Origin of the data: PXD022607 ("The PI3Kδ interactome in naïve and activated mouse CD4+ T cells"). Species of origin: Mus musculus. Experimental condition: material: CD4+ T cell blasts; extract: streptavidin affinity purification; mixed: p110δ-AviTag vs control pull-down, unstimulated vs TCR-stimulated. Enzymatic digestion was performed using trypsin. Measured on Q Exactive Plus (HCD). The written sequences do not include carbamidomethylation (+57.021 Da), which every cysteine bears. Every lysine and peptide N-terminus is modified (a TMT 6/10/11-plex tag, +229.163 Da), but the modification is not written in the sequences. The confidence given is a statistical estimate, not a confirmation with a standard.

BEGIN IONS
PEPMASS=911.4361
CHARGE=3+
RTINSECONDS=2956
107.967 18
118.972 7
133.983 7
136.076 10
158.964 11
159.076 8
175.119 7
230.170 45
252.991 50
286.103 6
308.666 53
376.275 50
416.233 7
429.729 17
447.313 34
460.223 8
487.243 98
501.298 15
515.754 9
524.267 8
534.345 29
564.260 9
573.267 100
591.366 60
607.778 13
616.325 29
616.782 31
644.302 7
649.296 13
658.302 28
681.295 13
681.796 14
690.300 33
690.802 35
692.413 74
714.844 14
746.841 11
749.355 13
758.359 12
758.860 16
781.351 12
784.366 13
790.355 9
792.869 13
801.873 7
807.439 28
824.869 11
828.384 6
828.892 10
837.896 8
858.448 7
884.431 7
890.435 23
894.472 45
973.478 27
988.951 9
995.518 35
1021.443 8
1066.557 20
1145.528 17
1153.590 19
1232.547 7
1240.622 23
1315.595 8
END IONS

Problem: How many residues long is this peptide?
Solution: Residues: 22.

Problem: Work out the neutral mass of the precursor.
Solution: Result 2731.286 Da; calc: (m/z − 1.00728) × 3.

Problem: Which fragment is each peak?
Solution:
ion	m/z
y1	376.275
y2	447.313
y3	534.345
y4	591.366
y5	692.413
y6	807.439
y7	894.472
y8	995.518
y9	1066.557
y10	1153.590
y11	1240.622
b2	501.298
b3	616.325
b3^2+	308.666
b5	858.448
b5^2+	429.729
b6	973.478
b6^2+	487.243
b7^2+	515.754
b8	1145.528
b8^2+	573.267
b9^2+	616.782
b10^2+	690.300
b11^2+	746.841
b12^2+	790.355
b8-H2O^2+	564.260
b9-H2O^2+	607.778
b10-CH4SO	1315.595
b10-H2O^2+	681.295
b12-H2O^2+	781.351
b13-H2O^2+	824.869
int(SA)	159.076
whole tag	230.170
b10-H2O^2+ isotope	681.796
b10^2+ isotope	690.802

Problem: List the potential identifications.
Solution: {"RDDIEDGDSM(+15.99)ISSATSDTGSAK": 0.99}

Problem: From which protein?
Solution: Protein polybromo-1 (Pbrm1, Q8BSQ9), residues 490 to 511.

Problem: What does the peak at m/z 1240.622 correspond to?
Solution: The signal at m/z 1240.622 corresponds to y11, namely the last 11 residues (SSATSDTGSAK), charge 1+.

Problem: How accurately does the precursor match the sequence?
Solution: m/z (calc) = 911.4359; error = +0.2 ppm.